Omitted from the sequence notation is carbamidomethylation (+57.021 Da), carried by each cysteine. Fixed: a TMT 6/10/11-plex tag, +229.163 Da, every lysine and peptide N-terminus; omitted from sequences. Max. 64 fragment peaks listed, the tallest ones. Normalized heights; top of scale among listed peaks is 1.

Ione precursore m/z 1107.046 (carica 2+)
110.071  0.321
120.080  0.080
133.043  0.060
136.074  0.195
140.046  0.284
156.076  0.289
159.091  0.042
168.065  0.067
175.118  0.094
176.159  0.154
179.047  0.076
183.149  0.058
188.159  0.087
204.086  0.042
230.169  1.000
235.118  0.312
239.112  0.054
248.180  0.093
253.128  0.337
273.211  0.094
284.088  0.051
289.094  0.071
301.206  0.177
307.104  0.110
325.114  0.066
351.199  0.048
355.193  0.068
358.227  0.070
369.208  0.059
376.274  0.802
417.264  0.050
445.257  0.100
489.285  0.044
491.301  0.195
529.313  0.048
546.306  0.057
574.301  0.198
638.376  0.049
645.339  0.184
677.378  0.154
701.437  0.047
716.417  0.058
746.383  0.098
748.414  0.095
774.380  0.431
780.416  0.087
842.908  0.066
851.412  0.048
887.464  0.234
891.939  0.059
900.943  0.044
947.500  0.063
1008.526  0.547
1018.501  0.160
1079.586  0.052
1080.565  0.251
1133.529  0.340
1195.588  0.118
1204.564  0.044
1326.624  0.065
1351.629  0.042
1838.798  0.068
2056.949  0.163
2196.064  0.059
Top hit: AGSEAEIMDAFNAWDK (0.99)
Mods: only the fixed ones
Theoretical neutral mass: 2212.0876 Da
Explained intensity: 53%
From protein: EF-hand domain-containing protein (NEMVEDRAFT_v1g247005, A7SRU9)
Residues: 75-90
Taxon: Nematostella vectensis
Neutral mass: 2212.077 Da
Fragment ions:
120.080 → immonium F
159.091 → immonium W
230.169 → intact tag
273.211 → a1
301.206 → b1
358.227 → b2
376.274 → y1
417.264 → a3
445.257 → b3
491.301 → y2
546.306 → a4
574.301 → b4
645.339 → b5
677.378 → y3
746.383 → a6
748.414 → y4
774.380 → b6
887.464 → b7
1018.501 → b8
1080.565 → y7
1133.529 → b9
1195.588 → y8
1204.564 → b10
1326.624 → y9
1351.629 → b11

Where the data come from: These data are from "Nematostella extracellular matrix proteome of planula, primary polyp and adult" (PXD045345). Organism(s): Nematostella vectensis. Recorded for this sample: material: decellularized mesoglea (extracellular matrix). The protease used was trypsin. The mass spectrometer used for acquisition was Q Exactive.